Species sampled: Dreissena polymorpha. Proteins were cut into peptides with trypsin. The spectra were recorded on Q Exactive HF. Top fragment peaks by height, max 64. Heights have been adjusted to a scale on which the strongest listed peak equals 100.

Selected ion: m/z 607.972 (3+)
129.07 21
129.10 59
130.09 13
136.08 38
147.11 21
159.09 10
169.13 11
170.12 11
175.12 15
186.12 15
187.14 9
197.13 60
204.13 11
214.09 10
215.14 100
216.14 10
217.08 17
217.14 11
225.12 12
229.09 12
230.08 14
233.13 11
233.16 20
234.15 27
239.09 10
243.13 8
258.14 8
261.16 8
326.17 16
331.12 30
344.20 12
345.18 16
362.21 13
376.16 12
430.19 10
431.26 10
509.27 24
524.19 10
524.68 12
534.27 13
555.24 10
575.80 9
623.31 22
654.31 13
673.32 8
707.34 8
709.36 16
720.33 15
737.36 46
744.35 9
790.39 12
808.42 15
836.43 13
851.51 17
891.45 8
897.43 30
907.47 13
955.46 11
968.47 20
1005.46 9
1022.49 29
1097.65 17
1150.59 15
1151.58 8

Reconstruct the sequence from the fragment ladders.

Precursor record: m/z 607.972 | charge 3+ | neutral mass 1820.894 Da.

y series, C-terminal residue first, counted from water plus a proton (19.018):
y1 147.11: +128.09 = K
y2 234.15: +87.04 = S
y3 362.21: +128.06 = Q
y4 509.27: +147.06 = F
y5 623.31: +114.04 = N
y6 737.36: +114.05 = N
y7 836.43: +99.07 = V
y8 907.47: +71.04 = A
y9 1022.49: +115.02 = D
y10 1150.59: +128.10 = K
Beyond the last y ion, up to the whole peptide (MH+): 671.31 = an unassigned stretch

Together the steps give {671.31}KDAVNNFQSK, with each open stretch written as its mass.

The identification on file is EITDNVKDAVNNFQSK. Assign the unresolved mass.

Gap 671.31 -> EITDNV (671.313)
Peptide mass: 1820.890 Da (calculated).

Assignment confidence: 99%
Fragment ions: y1 (147.11); y2 (234.15); y3 (362.21); y4 (509.27); y5 (623.31); y6 (737.36); y7 (836.43); y8 (907.47); y9 (1022.49); y10 (1150.59); y10^2 (575.80); y14^2 (790.39); b2 (243.13); y1-H2O (129.10); y1-NH3 (130.09); y3-H2O (344.20); y3-NH3 (345.18); y6-NH3 (720.33); y9-NH3 (1005.46); b2-H2O (225.12); b3-H2O (326.17); b5-H2O (555.24); b6-H2O (654.31); b8-H2O (897.43); b9-H2O (968.47); b10-H2O^2 (534.27); a2 (215.14); internal TD (217.08); internal NN (229.09); internal DN (230.08); internal TDN (331.12); internal NNF (376.16); internal TDNV (430.19)